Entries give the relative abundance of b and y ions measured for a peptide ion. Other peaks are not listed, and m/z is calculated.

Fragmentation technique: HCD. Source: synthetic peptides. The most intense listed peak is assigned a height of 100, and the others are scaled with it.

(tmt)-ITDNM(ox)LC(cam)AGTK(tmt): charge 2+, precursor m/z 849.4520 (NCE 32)
* [343.254,66] [b1]
* [376.276,63] [y1]
* [444.302,20] [b2]
* [477.323,18] [y2]
* [534.345,46] [y3]
* [559.329,100] [b3]
* [605.382,40] [y4]
* [673.372,26] [b4]
* [765.413,43] [y5]
* [820.407,11] [b5]
* [878.497,26] [y6]
* [933.491,8] [b6]
* [1025.532,5] [y7]
* [1093.522,6] [b7]
* [1139.575,14] [y8]
* [1164.559,6] [b8]
* [1221.581,4] [b9]
* [1254.602,4] [y9]
* [1322.628,5] [b10]
* [1355.650,10] [y10]

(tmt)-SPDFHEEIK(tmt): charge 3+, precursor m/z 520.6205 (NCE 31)
* [317.202,7] [b1]
* [376.276,34] [y1]
* [407.208,44] [b5++]
* [442.756,28] [y5++]
* [471.730,40] [b6++]
* [489.360,36] [y2]
* [516.290,52] [y6++]
* [529.282,100] [b3]
* [536.251,37] [b7++]
* [592.793,6] [b8++]
* [618.402,51] [y3]
* [622.330,4] [y8++]
* [676.350,71] [b4]
* [747.445,69] [y4]
* [813.409,6] [b5]
* [884.504,1] [y5]

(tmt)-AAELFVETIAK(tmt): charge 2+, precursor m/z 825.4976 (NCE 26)
* [301.207,42] [b1]
* [372.244,36] [b2]
* [376.276,73] [y1]
* [447.313,100] [y2]
* [501.287,71] [b3]
* [560.397,32] [y3]
* [614.371,76] [b4]
* [661.445,58] [y4]
* [761.440,90] [b5]
* [790.487,80] [y5]
* [860.508,63] [b6]
* [889.556,61] [y6]
* [989.551,47] [b7]
* [1036.624,56] [y7]
* [1090.598,27] [b8]
* [1149.708,39] [y8]
* [1203.682,22] [b9]
* [1274.719,31] [b10]
* [1278.751,17] [y9]
* [1349.788,25] [y10]

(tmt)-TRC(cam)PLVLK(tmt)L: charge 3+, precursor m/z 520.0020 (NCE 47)
* [132.102,11] [y1]
* [244.163,65] [b2++]
* [324.178,21] [b3++]
* [331.218,16] [b1]
* [372.705,29] [b4++]
* [429.247,59] [b5++]
* [478.781,38] [b6++]
* [487.319,44] [b2]
* [489.360,100] [y2]
* [535.323,12] [b7++]
* [602.444,79] [y3]
* [614.394,4] [y8++]
* [744.402,4] [b4]
* [814.596,9] [y5]
* [857.486,22] [b5]
* [956.555,19] [b6]
* [1069.639,10] [b7]

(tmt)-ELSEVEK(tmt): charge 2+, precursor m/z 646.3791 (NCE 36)
* [359.213,100] [b1]
* [376.276,87] [y1]
* [472.297,46] [b2]
* [505.318,47] [y2]
* [559.329,24] [b3]
* [604.387,48] [y3]
* [688.371,70] [b4]
* [733.429,23] [y4]
* [787.440,46] [b5]
* [820.461,61] [y5]
* [916.482,53] [b6]
* [933.545,67] [y6]

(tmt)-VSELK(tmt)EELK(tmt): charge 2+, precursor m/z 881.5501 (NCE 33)
* [329.239,74] [b1]
* [376.276,100] [y1]
* [416.271,22] [b2]
* [489.360,64] [y2]
* [508.331,7] [b5++]
* [545.313,46] [b3]
* [552.855,14] [y5++]
* [572.853,11] [b6++]
* [609.397,42] [y6++]
* [618.402,44] [y3]
* [637.374,35] [b7++]
* [658.397,26] [b4]
* [673.918,14] [y7++]
* [693.916,24] [b8++]
* [717.434,67] [y8++]
* [747.445,46] [y4]
* [1015.655,25] [b5]
* [1104.703,24] [y5]
* [1144.698,31] [b6]
* [1217.787,16] [y6]
* [1273.740,43] [b7]
* [1346.830,8] [y7]
* [1386.824,28] [b8]
* [1433.862,42] [y8]

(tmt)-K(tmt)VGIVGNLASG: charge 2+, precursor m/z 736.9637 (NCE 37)
* [163.071,9] [y2]
* [234.108,2] [y3]
* [478.339,22] [b5++]
* [506.850,33] [b6++]
* [563.871,100] [b7++]
* [587.428,8] [b1]
* [620.413,19] [b8++]
* [655.932,6] [b9++]
* [686.497,2] [b2]
* [699.448,2] [b10++]
* [743.518,5] [b3]
* [856.602,5] [b4]
* [955.670,2] [b5]
* [1012.692,2] [b6]
* [1126.735,6] [b7]

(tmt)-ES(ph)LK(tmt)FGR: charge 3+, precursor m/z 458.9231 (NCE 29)
* [175.119,18] [y1]
* [232.140,19] [y2]
* [359.213,8] [b1]
* [368.737,18] [y4++]
* [379.209,17] [y3]
* [425.279,100] [y5++]
* [498.780,33] [b4++]
* [508.778,5] [y6++]
* [526.211,10] [b2]
* [572.314,34] [b5++]
* [600.825,21] [b6++]

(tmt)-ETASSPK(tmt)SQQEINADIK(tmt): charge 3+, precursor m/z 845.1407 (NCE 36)
* [359.213,28] [b1]
* [376.276,70] [y1]
* [460.260,15] [b2]
* [489.360,100] [y2]
* [531.298,18] [b3]
* [580.340,17] [b7++]
* [604.387,26] [y3]
* [618.330,23] [b4]
* [623.856,15] [b8++]
* [675.424,16] [y4]
* [687.875,19] [y10++]
* [705.362,23] [b5]
* [751.914,24] [b10++]
* [789.467,40] [y5]
* [816.436,65] [b11++]
* [872.978,22] [b12++]
* [902.551,28] [y6]
* [915.030,38] [y12++]
* [929.999,20] [b13++]
* [1002.062,10] [y14++]
* [1023.031,82] [b15++]
* [1031.593,21] [y7]
* [1037.581,10] [y15++]
* [1079.573,18] [b16++]
* [1088.105,22] [y16++]
* [1159.672,23] [b7]
* [1374.763,14] [b9]

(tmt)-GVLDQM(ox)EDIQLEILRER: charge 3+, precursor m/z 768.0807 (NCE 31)
* [175.119,35] [y1]
* [230.635,2] [y3++]
* [287.192,4] [b1]
* [304.162,5] [y2]
* [343.719,18] [y5++]
* [386.260,12] [b2]
* [408.240,3] [y6++]
* [460.263,3] [y3]
* [464.782,3] [y7++]
* [499.344,13] [b3]
* [528.812,5] [y8++]
* [573.347,2] [y4]
* [585.354,100] [y9++]
* [614.371,58] [b4]
* [642.867,16] [y10++]
* [686.431,4] [y5]
* [707.388,5] [y11++]
* [742.430,21] [b5]
* [780.906,1] [y12++]
* [815.473,6] [y6]
* [844.935,26] [y13++]
* [889.465,4] [b6]
* [902.449,3] [y14++]
* [928.557,6] [y7]
* [958.991,4] [y15++]
* [1000.040,4] [b15++]
* [1008.525,1] [y16++]
* [1056.616,6] [y8]
* [1064.562,19] [b16++]
* [1133.535,28] [b8]
* [1169.700,4] [y9]
* [1246.619,6] [b9]
* [1284.727,1] [y10]
* [1374.677,3] [b10]
* [1616.804,2] [b12]